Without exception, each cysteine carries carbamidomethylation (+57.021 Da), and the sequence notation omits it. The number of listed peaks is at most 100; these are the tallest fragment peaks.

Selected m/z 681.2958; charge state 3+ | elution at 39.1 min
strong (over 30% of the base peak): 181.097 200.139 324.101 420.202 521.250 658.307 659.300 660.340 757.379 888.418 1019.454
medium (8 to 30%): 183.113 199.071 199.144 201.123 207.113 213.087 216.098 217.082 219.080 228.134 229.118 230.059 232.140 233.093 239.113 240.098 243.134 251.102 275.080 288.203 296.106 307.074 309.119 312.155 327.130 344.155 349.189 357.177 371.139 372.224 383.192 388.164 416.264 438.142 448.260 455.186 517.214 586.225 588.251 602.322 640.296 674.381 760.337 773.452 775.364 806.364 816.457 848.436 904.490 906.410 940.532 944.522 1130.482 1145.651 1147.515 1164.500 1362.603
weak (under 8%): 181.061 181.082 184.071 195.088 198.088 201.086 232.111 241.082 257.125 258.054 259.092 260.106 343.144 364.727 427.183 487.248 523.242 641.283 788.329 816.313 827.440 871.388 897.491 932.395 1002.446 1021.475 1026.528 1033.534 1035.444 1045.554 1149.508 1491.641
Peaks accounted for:
232.140 y2+
420.202 y4+
521.250 y5+
658.307 y6+
757.379 y7+
888.418 y8+
1019.454 y9+
1147.515 y10+
1362.603 y12+
1491.641 y13+
324.101 b2+
438.142 b3+
640.296 y6-H2O+
641.283 y6-NH3+
871.388 y8-NH3+
1130.482 y10-NH3+
296.106 a2+
344.155 int SQQ
357.177 int NLE
388.164 int CNL
Proposed peptide: YCNLESQQMMVHTGMGR
Est. probability: 0.99
Modified residues: only the fixed ones | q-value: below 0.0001
Likely interfering peptide: VVEEMDPDVAMK (2+, m/z 681.82): b2+ 199.144, y3+ 349.189, y4+ 448.260, y6+ 660.340, y7+ 775.364, y8+ 906.410, y9+ 1035.444

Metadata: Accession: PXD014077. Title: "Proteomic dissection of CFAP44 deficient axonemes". The sample was taken from Leishmania mexicana MHOM/GT/2001/U1103. The sample: strain: MHOM/GT/2001/U1103 Cas9 T7; material: flagellar skeletons (axonemes) of promastigotes; genotype: parental (Cas9 T7); extract: detergent- and salt-insoluble flagellar skeleton fraction. Protein cleavage by trypsin. Data were collected with HCD fragmentation on Q Exactive.